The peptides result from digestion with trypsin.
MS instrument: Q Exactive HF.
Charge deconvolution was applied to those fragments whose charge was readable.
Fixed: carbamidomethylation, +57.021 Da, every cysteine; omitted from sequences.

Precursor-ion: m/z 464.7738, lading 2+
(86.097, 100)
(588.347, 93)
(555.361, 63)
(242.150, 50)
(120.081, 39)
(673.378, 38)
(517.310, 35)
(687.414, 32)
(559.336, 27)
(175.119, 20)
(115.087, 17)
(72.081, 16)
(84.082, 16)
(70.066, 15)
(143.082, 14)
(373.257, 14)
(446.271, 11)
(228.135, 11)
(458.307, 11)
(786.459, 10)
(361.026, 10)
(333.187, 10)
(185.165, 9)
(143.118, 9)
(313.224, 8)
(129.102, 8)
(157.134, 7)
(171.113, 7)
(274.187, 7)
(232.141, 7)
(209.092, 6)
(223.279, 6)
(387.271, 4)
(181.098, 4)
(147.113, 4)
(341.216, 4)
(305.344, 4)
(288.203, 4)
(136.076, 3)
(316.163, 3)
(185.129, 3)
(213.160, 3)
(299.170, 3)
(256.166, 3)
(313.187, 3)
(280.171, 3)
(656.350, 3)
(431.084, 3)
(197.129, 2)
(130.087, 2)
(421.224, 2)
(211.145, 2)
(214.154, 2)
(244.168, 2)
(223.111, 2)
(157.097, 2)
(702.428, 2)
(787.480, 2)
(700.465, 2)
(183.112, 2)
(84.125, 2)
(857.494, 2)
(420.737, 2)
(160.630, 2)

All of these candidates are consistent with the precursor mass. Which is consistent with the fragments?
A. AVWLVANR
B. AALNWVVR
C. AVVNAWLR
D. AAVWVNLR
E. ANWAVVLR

B.

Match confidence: 0.99
Peak labels: 175.119 [y1], 274.187 [y2], 373.257 [y3], 559.336 [y4], 280.171 [y4++], 673.378 [y5], 786.459 [y6], 857.494 [y7], 143.082 [b2], 256.166 [b3], 656.350 [y5-NH3], 420.737 [y7-NH3++], 115.087 [a2], 299.170 [int(ALN)], 72.081 [V immonium], 86.097 [L/I immonium]